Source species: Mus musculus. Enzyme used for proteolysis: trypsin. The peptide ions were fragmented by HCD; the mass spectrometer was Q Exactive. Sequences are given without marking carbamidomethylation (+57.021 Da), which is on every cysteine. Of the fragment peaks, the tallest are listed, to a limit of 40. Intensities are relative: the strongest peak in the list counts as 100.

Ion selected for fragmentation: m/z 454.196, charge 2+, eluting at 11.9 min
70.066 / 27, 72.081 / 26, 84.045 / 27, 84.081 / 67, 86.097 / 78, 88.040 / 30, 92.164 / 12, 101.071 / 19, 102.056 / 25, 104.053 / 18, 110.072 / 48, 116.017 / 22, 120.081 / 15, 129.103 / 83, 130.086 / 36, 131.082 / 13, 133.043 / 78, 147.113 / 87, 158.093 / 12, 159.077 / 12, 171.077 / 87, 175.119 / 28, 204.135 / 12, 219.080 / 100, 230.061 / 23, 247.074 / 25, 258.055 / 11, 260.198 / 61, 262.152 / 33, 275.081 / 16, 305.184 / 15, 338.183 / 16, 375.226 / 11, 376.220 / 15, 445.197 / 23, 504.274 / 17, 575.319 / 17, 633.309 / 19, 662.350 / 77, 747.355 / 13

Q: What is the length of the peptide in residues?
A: Residues: 7.

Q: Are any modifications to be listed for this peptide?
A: No modification to report.

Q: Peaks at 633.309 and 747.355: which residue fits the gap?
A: With a residue mass of 114.043, asparagine (N) matches the gap of 114.046.

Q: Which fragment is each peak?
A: y1 +K (147.113), y2 +L (260.198), y3 +D (375.226), y5 +EE (633.309), y6 +N (747.355), b2 +CN (275.081), y1-H2O (129.103), y1-NH3 (130.086), b2-NH3 (258.055), a1 (133.043), immonium E-H2O (84.045), immonium K-NH3 (84.081), immonium L/I (86.097), immonium D (88.040), immonium E (102.056)

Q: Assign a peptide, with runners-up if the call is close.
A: CNEEDLK
Match confidence: very high
Apparently also in the isolation window: DMSAQATGK (2+), giving y2 (204.135), b2 (247.074), y3 (305.184), y4 (376.220), y6 (575.319), y7 (662.350)